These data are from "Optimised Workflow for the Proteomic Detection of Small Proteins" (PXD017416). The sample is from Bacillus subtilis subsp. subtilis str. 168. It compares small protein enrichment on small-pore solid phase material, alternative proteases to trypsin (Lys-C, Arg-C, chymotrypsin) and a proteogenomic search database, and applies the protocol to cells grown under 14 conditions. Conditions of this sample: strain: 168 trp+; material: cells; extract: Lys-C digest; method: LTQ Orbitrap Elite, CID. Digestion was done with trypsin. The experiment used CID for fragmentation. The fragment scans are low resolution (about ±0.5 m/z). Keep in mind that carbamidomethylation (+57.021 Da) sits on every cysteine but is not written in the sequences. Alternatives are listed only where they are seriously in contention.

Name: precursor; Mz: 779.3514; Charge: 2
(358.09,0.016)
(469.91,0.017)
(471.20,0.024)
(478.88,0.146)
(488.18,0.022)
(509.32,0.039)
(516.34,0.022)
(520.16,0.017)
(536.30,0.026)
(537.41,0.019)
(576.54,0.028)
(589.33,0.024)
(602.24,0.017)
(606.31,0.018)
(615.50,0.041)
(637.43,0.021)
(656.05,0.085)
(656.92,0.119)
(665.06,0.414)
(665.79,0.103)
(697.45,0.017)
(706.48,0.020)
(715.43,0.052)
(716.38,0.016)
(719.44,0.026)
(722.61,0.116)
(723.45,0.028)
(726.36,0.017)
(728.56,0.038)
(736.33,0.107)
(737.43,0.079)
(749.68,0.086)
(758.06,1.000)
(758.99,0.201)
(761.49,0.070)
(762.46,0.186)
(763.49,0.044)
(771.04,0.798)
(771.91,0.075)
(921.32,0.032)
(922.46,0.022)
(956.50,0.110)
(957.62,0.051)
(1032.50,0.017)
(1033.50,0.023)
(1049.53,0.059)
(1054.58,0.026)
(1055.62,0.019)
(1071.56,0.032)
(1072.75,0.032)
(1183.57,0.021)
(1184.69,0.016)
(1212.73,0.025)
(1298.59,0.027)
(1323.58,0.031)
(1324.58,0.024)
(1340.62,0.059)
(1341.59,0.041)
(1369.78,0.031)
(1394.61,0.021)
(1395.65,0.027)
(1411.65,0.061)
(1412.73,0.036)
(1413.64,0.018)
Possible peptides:
  [+43.0058]-ADQEDYRQYQAK (probable, 85%)
Modifications: carbamylation on the N-terminus; Molecular formula: C65H96N20O25; Theoretical neutral mass: 1556.6855 Da; Matched intensity: 31%; Bond coverage: 8 of 11; Neutral mass: 1556.688 Da; Order taken from the database: Q3-E4, Y6-R7, Y9-Q10
Fragment annotation: y(4) = 509.32; y(5) = 637.43; y(7) = 956.50; y(7) 2+ = 478.88; y(8) = 1071.56; y(8) 2+ = 536.30; y(10) 2+ = 665.06; y(11) 2+ = 722.61; b(5) = 602.24; b(7) = 921.32; b(8) = 1049.53; b(10) = 1340.62; b(11) = 1411.65; y(8)-NH3 = 1054.58; y(9)-NH3 = 1183.57; y(10)-H2O 2+ = 656.05; b(8)-NH3 = 1032.50; b(10)-NH3 = 1323.58; b(11)-NH3 = 1394.61; b(7) 13C = 922.46; y(7) 13C = 957.62; y(8)-NH3 13C = 1055.62; y(9)-NH3 13C = 1184.69; b(10)-NH3 13C = 1324.58; b(10) 13C = 1341.59; b(11) 13C = 1412.73